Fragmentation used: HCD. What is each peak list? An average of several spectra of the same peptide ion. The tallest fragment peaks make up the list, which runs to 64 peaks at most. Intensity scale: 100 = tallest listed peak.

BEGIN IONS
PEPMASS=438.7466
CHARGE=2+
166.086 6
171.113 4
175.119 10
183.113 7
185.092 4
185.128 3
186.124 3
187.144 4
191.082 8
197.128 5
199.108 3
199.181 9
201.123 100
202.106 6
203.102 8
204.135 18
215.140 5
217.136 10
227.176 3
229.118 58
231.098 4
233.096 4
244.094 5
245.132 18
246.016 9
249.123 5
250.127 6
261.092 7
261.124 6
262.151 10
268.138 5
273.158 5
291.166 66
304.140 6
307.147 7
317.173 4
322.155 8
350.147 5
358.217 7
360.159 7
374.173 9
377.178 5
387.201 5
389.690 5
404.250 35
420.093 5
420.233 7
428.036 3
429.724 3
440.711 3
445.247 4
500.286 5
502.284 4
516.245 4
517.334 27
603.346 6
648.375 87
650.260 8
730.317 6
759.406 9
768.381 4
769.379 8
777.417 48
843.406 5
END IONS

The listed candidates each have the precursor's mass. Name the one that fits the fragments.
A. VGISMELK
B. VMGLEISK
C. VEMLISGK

C fits best. Matched fragment ions of the b and y series: 1 for A, 1 for B and 8 for C.

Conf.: confident, 99%
Fragment assignments: 204.135 is y2+, 291.166 is y3+, 404.250 is y4+, 517.334 is y5+, 648.375 is y6+, 777.417 is y7+, 229.118 is b2+, 360.159 is b3+, 186.124 is y2-H2O+, 273.158 is y3-H2O+, 759.406 is y7-H2O+, 201.123 is a2+, 199.181 is LI-CO internal, 217.136 is ML-CO internal, 227.176 is LI internal, 233.096 is EM-CO internal, 245.132 is ML internal, 261.092 is EM internal, 358.217 is MLI internal, 374.173 is EML internal, 445.247 is MLIS internal